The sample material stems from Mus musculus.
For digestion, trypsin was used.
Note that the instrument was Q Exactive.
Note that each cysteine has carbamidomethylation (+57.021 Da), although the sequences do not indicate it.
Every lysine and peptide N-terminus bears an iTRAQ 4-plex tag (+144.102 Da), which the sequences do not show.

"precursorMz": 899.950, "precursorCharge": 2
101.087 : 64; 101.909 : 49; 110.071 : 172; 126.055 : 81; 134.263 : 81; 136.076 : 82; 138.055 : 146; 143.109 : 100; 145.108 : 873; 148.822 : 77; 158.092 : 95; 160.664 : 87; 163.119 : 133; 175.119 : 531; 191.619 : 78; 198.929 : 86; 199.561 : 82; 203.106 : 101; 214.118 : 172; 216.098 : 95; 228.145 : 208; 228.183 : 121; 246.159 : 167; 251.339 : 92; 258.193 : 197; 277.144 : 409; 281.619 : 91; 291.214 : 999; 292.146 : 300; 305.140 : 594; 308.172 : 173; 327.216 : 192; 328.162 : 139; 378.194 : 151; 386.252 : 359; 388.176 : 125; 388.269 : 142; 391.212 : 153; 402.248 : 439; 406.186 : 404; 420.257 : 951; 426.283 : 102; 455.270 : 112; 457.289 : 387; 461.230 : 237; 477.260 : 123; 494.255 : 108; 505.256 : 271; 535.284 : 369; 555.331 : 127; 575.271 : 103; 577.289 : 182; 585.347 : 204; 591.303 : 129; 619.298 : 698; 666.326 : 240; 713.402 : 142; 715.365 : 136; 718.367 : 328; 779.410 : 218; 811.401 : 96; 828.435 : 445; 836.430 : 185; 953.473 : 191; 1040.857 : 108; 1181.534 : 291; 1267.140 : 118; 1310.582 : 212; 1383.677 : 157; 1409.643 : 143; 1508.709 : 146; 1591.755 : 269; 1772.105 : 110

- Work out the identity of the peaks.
  intact tag (145.11) | internal VN (214.12) | internal QS (216.10) | a1 (277.14) | y1 (291.21) | b1 (305.14) | a2 (378.19) | b2-H2O (388.18) | y2-H2O (402.25) | b2 (406.19) | y2 (420.26) | a3 (477.26) | b3 (505.26) | y3 (535.28) | a4 (591.30) | b4 (619.30) | y4 (666.33) | b5 (718.37) | y5 (779.41) | y7 (953.47)

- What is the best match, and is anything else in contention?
  CTVNVQSSLMDEK
How sure: very high, 99%